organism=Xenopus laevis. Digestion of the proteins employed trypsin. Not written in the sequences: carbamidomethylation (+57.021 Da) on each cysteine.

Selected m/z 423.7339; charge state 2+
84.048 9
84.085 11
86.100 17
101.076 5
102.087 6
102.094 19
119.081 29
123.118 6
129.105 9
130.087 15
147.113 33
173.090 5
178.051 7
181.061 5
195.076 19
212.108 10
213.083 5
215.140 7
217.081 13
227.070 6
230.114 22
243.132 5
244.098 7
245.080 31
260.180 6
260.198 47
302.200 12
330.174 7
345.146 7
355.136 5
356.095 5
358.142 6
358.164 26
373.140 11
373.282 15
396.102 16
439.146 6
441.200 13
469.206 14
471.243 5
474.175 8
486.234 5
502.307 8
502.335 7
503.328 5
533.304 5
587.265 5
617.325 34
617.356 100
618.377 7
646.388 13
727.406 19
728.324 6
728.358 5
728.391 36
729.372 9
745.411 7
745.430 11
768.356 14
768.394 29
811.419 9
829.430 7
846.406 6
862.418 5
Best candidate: TQDEILK
Confidence: 99%
Modifications: none; Monoisotopic mass: 845.4494 Da; Observed mass: 845.453 Da; Residues whose order the peaks leave open: none
Ions assigned: 617.356 y5, 260.198 y2, 728.391 y6-NH3, 147.113 y1, 358.164 internal DEI, 230.114 b2, 727.406 y6-H2O, 130.087 y1-NH3, 373.282 y3, 373.140 internal QDE, 212.108 b2-H2O, 129.105 y1-H2O, 474.175 b4, 345.146 b3, 745.411 y6, 502.335 y4, 213.083 b2-NH3, 471.243 internal DEIL, 587.265 b5